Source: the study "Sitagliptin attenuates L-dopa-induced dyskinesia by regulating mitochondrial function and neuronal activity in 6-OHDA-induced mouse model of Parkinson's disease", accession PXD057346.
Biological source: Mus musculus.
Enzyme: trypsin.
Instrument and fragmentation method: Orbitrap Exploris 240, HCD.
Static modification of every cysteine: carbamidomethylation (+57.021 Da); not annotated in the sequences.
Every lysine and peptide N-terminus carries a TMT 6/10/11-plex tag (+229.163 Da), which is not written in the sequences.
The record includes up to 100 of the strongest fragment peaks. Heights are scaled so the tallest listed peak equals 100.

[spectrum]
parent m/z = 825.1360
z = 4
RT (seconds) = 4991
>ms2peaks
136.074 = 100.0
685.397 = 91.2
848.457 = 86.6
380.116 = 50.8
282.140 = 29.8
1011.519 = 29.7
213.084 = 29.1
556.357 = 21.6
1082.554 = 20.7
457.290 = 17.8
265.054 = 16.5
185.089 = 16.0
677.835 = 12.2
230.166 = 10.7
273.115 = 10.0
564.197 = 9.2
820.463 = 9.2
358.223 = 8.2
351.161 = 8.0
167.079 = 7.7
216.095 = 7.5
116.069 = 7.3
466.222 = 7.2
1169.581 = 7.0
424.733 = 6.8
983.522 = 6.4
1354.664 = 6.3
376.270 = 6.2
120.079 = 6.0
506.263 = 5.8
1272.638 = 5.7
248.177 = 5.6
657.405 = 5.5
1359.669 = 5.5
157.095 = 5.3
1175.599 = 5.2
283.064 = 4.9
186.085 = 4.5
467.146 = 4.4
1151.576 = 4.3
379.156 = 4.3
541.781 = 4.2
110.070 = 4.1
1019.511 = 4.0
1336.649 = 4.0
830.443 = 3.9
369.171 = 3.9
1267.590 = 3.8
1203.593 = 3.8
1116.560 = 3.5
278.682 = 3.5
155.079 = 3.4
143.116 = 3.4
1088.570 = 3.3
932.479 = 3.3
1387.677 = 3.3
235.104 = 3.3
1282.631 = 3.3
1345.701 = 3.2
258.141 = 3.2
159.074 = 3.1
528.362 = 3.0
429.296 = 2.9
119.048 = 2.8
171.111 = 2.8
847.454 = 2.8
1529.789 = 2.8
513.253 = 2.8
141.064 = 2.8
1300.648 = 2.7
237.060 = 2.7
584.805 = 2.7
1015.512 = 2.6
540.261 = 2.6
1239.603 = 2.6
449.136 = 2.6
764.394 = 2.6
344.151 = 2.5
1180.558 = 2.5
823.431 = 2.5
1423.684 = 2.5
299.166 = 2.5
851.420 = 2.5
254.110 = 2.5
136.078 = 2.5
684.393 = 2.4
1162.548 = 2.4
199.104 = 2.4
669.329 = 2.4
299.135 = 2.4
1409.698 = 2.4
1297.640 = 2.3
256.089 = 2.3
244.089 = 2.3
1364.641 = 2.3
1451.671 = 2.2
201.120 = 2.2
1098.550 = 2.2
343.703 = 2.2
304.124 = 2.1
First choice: QVVEYYASQGISPGAPRPSTPAM[+15.9949]TPSPS[+79.9663]P
Confidence: 0.60
Close rivals: QVVEYYASQGISP[+15.9949]GAPRPSTPAMTPSPS[+79.9663]P (0.25)
Too few site-determining ions to place the modification firmly.
Precursor neutral mass: 3296.515 Da
Peaks accounted for (first sequence): 116.069 y1, 283.064 y2, 380.116 y3, 467.146 y4, 564.197 y5, 358.223 b1, 457.290 b2, 556.357 b3, 685.397 b4, 848.457 b5, 1011.519 b6, 1082.554 b7, 1169.581 b8, 1297.640 b9, 1354.664 b10, 185.089 y2-H3PO4, 265.054 y2-H2O, 282.140 y3-H3PO4, 369.171 y4-H3PO4, 449.136 y4-H2O, 466.222 y5-H3PO4, 830.443 b5-H2O, 1151.576 b8-H2O, 1336.649 b10-H2O, 429.296 a2, 528.362 a3, 657.405 a4, 820.463 a5, 983.522 a6, 141.064 int(AS-H2O), 143.116 int(GI-CO), 155.079 int(PG), 159.074 int(AS), 171.111 int(GI), 186.085 int(QG), 199.104 int(TP), 201.120 int(IS), 216.095 int(SQ), 235.104 int(YA), 258.141 int(GIS), 273.115 int(SQG), 299.166 int(QGI), 344.151 int(ASQG), 136.074 Imm-Y, 230.166 tag ion